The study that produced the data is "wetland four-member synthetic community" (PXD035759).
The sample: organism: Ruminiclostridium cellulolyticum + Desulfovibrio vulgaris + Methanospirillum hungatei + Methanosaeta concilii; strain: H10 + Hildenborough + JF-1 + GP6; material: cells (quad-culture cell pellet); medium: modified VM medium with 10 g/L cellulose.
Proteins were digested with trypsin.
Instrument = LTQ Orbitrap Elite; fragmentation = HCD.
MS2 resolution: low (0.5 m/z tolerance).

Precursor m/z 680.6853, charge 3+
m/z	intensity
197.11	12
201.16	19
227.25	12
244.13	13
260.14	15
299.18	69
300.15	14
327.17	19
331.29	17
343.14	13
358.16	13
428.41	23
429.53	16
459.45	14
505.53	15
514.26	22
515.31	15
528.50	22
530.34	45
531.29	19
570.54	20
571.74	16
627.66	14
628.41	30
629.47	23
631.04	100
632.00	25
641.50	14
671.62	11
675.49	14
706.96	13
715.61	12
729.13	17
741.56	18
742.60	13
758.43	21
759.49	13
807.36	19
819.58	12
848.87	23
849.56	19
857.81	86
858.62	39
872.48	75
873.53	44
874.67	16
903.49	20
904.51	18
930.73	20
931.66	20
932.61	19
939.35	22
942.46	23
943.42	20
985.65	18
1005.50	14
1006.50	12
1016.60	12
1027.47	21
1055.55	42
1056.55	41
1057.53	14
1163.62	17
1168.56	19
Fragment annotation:
y15(2+) 857.81
y8 872.48
a2 299.18
y5 530.34
y8+i 873.53
b8 1055.55
y6 629.47
b7 942.46
y16(2+) 939.35
b8(2+) 528.50
y7 758.43
b9 1168.56
b2 327.17
y5+i 531.29
y9 985.65
y3 331.29
y2 260.14
y4 459.45
y7+i 759.49
y12(2+) 671.62
Proposed peptide: YYTDRENLLNEVAQALK [very strong, 99%]
Monoisotopic mass: 2039.0324 Da; Bonds covered: 12 of 16; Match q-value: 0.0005; Protein: Alanine--tRNA ligase (alaS, B8I408); Position in protein: 708-724; Taxon: Ruminiclostridium cellulolyticum; Measured neutral mass: 2039.034 Da; Residues the ladder does not order: T3-R5, E6-N7, L16-K17